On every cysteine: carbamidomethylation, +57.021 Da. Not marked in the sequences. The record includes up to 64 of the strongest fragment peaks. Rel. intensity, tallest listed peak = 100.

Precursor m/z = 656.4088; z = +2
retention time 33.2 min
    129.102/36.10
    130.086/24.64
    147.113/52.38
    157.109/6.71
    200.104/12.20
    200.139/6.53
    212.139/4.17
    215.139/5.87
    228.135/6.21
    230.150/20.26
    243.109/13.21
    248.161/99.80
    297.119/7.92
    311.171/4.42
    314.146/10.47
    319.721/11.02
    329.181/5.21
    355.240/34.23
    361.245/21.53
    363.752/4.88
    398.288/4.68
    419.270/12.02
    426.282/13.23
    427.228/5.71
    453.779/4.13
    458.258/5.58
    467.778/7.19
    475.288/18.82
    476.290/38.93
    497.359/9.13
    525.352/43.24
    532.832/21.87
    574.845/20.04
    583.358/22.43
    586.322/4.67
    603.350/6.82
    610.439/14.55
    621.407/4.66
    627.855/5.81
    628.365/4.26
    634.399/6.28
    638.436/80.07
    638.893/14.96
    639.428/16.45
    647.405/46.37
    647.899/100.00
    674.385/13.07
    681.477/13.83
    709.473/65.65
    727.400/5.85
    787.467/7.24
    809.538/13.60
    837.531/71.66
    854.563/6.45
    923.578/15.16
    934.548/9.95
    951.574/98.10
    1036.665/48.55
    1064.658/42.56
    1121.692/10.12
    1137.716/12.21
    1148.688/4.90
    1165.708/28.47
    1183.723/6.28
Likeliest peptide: RLGVVLAQNLTK 0.99
Mods: none
Chemical formula: C58H106N18O16
Monoisotopic mass: 1310.8034 Da
Precursor mass error: -0.3 ppm
Bond coverage: 8 of 11
Precursor neutral mass: 1310.803 Da
Residues the ladder does not order: R1-V4
Matched peaks: y1 147.113, y2 248.161, y3 361.245, y4 475.288, y5 603.350, y6 674.385, y7 787.467, b4 426.282, b5 525.352, b6 638.436, b6++ 319.721, b7 709.473, b7++ 355.240, b8 837.531, b8++ 419.270, b9 951.574, b9++ 476.290, b10 1064.658, b10++ 532.832, b11 1165.708, b11++ 583.358, y1-H2O 129.102, y1-NH3 130.086, y2-H2O 230.150, y4-NH3 458.258, y5-NH3 586.322, y6-NH3++ 329.181, b6-NH3 621.407, b9-NH3 934.548, b9-NH3++ 467.778, b11-NH3 1148.688, b11-NH3++ 574.845, a4 398.288, a5 497.359, a6 610.439, a7 681.477, a8 809.538, a9 923.578, a10 1036.665, a11 1137.716, p-H2O++ 647.405, p-NH3++ 647.899, int(AQ) 200.104, int(NL-CO) 200.139, int(LT) 215.139, int(NL) 228.135, int(QN) 243.109, int(AQN) 314.146, int(LAQN) 427.228

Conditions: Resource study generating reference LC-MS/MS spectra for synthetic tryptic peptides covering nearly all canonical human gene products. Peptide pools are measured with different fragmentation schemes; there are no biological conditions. The sample: run type: standard. Fragmentation was done with HCD. The sample consists of synthetic peptides.